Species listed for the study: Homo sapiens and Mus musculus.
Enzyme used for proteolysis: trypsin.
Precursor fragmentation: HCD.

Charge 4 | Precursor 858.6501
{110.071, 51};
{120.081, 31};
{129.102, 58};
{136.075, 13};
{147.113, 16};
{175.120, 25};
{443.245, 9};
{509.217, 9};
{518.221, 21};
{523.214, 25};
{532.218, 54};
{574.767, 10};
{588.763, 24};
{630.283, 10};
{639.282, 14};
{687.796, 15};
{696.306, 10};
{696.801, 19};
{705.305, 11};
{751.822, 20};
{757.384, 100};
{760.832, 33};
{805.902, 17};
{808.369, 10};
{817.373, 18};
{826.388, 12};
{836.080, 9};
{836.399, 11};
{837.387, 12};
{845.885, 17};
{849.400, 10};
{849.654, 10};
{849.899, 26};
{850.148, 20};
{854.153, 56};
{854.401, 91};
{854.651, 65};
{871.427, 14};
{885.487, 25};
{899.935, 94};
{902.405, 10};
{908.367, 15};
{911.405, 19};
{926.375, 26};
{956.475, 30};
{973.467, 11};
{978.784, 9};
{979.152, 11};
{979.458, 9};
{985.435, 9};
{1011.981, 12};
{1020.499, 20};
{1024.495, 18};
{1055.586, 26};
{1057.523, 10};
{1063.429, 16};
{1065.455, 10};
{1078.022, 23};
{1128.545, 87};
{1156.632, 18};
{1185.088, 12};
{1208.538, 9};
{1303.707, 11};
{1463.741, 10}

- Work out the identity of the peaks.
  y6 = 757.384, y15++ = 899.935, parent-NH3++++ = 854.401, y19++ = 1128.545, parent-NH3++++ iso1 = 854.651, parent-H2O++++ = 854.153, b9++ = 532.218, imm(H) = 110.071, b13++ = 760.832, imm(F) = 120.081, y16++ = 956.475, b8 = 926.375, y9 = 1055.586, b9-H2O++ = 523.214, y1 = 175.120, y7 = 885.487, b10++ = 588.763, y18++ = 1078.022, y17++ = 1020.499, b13-H2O++ = 751.822, b16++ = 911.405, b12++ = 696.801, y10 = 1156.632, b14++ = 817.373, y25+++ = 1024.495, b15++ = 845.885, y13++ = 805.902, b9 = 1063.429, b12-H2O++ = 687.796, b8-H2O = 908.367, b11++ = 639.282, y14++ = 871.427, y28++++ = 826.388, y20++ = 1185.088, y11 = 1303.707, b14-H2O++ = 808.369, b11-H2O++ = 630.283, y12 = 1463.741, b16-H2O++ = 902.405, y21+++ = 836.080, y7++ = 443.245

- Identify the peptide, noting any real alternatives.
  EGSSHNWQHITDQIGMFC(+57.02)FTGLKPEQVER (0.99)